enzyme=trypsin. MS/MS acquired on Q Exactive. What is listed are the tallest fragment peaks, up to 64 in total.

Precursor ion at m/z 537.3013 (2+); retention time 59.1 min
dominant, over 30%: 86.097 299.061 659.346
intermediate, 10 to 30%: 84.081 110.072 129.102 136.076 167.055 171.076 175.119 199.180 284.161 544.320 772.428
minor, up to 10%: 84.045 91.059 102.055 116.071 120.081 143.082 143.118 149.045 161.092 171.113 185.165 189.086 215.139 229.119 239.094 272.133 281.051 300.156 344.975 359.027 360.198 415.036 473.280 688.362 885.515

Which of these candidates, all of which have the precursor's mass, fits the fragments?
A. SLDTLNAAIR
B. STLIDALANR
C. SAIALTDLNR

Candidate B, STLIDALANR. Compare the matched b and y ions: 2 for A, 8 for B and 1 for C.

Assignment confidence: almost certain, 99%
Ions assigned: 86.097 = imm(L/I), 161.092 = a2, 171.076 = b2-H2O, 175.119 = y1, 189.086 = b2, 215.139 = TL internal, 229.119 = ID internal, 272.133 = y2-NH3, 284.161 = b3-H2O, 300.156 = IDA internal, 360.198 = y3, 473.280 = y4, 544.320 = y5, 659.346 = y6, 772.428 = y7, 885.515 = y8